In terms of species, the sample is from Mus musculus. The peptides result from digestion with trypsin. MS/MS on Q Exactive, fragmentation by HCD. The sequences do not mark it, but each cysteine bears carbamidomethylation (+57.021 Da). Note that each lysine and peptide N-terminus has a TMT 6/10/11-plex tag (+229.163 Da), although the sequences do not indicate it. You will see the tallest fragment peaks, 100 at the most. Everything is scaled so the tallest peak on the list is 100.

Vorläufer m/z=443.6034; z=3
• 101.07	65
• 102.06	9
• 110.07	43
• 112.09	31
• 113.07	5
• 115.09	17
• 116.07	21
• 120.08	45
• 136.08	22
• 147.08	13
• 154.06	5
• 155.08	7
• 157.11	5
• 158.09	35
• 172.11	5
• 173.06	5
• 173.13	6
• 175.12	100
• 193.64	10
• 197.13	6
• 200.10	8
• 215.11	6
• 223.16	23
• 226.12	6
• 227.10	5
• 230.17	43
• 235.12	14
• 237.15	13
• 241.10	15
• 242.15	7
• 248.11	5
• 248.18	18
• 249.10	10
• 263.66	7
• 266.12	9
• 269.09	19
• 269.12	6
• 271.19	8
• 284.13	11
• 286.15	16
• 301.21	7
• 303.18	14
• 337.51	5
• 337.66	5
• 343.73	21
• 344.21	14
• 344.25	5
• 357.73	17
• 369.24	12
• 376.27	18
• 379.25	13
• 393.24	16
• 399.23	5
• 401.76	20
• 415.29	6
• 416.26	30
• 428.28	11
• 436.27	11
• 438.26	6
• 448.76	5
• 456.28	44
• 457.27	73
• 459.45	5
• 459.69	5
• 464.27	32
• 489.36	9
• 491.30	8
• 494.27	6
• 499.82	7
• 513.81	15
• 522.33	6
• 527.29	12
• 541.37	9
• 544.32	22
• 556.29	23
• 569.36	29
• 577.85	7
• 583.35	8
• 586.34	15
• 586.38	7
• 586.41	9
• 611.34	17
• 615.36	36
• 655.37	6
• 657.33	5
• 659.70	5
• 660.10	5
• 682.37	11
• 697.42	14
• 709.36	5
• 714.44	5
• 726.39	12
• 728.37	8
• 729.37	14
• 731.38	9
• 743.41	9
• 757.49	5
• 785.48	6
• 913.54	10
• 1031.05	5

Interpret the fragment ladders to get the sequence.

The precursor appears at m/z 443.6034 with charge 3+; its neutral mass is 1327.788 Da.

y-ion ladder, read starting at the C-terminus, from H2O plus a proton (19.018):
y1 175.12: +156.10 = R
y2 303.18: +128.06 = Q
y3 416.26: +113.08 = L/I
y4 544.32: +128.06 = Q
y5 615.36: +71.04 = A
y6 743.41: +128.05 = Q
Subtracting the last y ion from MH+: 585.39 = unidentified residues

b series, N-terminal end first, starting from the mass of a proton (1.007):
b? 586.38: +585.37 = unidentified residues
b? 714.44: +128.06 = Q
b? 785.48: +71.04 = A
b? 913.54: +128.06 = Q
End of the b ladder to MH+ - H2O: 397.25 = unidentified residues

These singly charged ions give only part of the sequence: <gap 585.37>QAQLQR. L stands for leucine or isoleucine, which have the same mass.

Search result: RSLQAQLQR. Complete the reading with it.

The gap of 585.37 is [+229.1629]-RSL, calculated 585.380.
The whole peptide comes to 1327.789 Da, against 1327.788 measured.

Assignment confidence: 99%
Annotation: 101.07 = imm Q | 112.09 = imm R-17 | 157.11 = y1-18 | 158.09 = y1-17 | 175.12 = y1 | 193.64 = b1^2 | 230.17 = tag ion | 237.15 = b2^2 | 286.15 = y2-17 | 303.18 = y2 | 357.73 = b4^2 | 393.24 = b5^2 | 399.23 = y3-17 | 416.26 = y3 | 448.76 = b6-17^2 | 456.28 = b2-17 | 457.27 = b6^2 | 513.81 = b7^2 | 527.29 = y4-17 | 544.32 = y4 | 569.36 = b3-17 | 577.85 = b8^2 | 586.38 = b3 | 615.36 = y5 | 697.42 = b4-17 | 714.44 = b4 | 726.39 = y6-17 | 743.41 = y6 | 757.49 = a5 | 785.48 = b5 | 913.54 = b6